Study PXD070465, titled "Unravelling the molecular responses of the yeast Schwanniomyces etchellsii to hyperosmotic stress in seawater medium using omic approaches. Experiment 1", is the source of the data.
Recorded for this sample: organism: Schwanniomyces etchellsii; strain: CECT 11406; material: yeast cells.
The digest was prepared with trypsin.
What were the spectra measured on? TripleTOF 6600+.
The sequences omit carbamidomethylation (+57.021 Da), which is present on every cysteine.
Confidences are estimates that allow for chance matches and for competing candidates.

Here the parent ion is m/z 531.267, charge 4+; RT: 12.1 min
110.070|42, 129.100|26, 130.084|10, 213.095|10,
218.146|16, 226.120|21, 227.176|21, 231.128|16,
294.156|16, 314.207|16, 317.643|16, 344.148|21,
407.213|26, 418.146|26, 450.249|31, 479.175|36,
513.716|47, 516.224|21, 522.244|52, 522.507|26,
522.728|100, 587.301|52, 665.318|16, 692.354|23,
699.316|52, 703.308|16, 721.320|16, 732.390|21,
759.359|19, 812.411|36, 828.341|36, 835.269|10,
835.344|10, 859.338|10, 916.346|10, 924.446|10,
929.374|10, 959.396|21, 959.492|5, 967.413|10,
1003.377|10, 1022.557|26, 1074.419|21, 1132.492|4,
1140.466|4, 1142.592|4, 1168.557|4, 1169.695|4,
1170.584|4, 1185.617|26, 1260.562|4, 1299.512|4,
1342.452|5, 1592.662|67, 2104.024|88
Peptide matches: {"QTDEKHPTYPLPQHGFAR": "good, 90%"}
Mods: none | Formula: C95H140N28O28 | Theoretical neutral mass: 2121.0392 Da | Share of listed intensity explained: 23% | Backbone bonds with an ion: 6 of 17 | Precursor neutral mass: 2121.039 Da | Order not fixed by the main ion series: Q1-H6, P7-T8, P10-L11, P12-Q13, G15-R18
Assignments:
110.070|42 (immonium H), 129.100|26 (?), 130.084|10 (?), 213.095|10 (?),
218.146|16 (?), 226.120|21 (?), 227.176|21 (?), 231.128|16 (?),
294.156|16 (y5++), 314.207|16 (?), 317.643|16 (?), 344.148|21 (?),
407.213|26 (?), 418.146|26 (?), 450.249|31 (y4), 479.175|36 (?),
513.716|47 (?), 516.224|21 (?), 522.244|52 (?), 522.507|26 (?),
522.728|100 (?), 587.301|52 (y5), 665.318|16 (?), 692.354|23 (y12++),
699.316|52 (?), 703.308|16 (?), 721.320|16 (b6-H2O), 732.390|21 (?),
759.359|19 (b13-H2O++), 812.411|36 (y7), 828.341|36 (?), 835.269|10 (?),
835.344|10 (?), 859.338|10 (?), 916.346|10 (?), 924.446|10 (?),
929.374|10 (?), 959.396|21 (?), 959.492|5 (?), 967.413|10 (?),
1003.377|10 (?), 1022.557|26 (y9), 1074.419|21 (?), 1132.492|4 (?),
1140.466|4 (?), 1142.592|4 (?), 1168.557|4 (?), 1169.695|4 (?),
1170.584|4 (?), 1185.617|26 (y10), 1260.562|4 (?), 1299.512|4 (?),
1342.452|5 (?), 1592.662|67 (?), 2104.024|88 (?)